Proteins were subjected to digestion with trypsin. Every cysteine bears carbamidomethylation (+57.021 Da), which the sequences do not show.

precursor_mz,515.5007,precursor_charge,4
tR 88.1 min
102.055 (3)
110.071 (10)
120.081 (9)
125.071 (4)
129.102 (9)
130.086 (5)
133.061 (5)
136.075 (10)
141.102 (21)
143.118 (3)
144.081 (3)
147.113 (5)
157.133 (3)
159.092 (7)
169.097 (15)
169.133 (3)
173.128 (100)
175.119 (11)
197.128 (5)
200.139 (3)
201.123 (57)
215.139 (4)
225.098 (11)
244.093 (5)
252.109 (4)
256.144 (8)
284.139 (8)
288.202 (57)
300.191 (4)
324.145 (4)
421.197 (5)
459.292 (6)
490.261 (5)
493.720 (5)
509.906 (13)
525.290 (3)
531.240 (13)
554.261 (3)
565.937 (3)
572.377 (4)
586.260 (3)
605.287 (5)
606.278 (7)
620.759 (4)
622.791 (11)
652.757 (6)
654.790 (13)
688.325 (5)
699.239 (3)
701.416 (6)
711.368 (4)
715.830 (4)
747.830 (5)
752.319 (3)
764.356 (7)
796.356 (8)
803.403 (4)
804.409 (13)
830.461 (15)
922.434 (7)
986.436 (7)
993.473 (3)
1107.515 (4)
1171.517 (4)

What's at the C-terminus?
R, arginine.

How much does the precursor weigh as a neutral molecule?
That works out to 2057.974 Da: (m/z − 1.00728) × 4.

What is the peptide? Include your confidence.
SLVPAPWHNAPHM[Oxidation]DSDLR, almost certain, 99%

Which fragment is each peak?
a2 173.13 | b2 201.12 | y2 288.20 | internal-PA-CO 141.10 | internal-PA 169.10 | y13+++ 531.24 | y11++ 654.79 | y11-CH4SO++ 622.79 | y1 175.12 | Imm-H 110.07 | internal-PW-CO 256.14 | y13++ 796.36 | internal-PW 284.14 | y8-CH4SO 922.43 | internal-PWHNA 606.28 | y8 986.44 | Imm-W 159.09 | y13-CH4SO++ 764.36 | y6-CH4SO 688.33 | internal-VP 197.13 | y12++ 747.83 | y4 490.26 | internal-PWH 421.20 | y5 605.29 | y8++ 493.72 | y10 1171.52 | internal-WH 324.15 | b3 300.19 | y10-CH4SO 1107.52 | internal-HN 252.11 | y12-CH4SO++ 715.83 | y9-CH4SO 993.47 | y6 752.32 | y10-CH4SO++ 554.26 | internal-PHM[Oxidation]DSD 699.24 | y10++ 586.26 | internal-VP-CO 169.13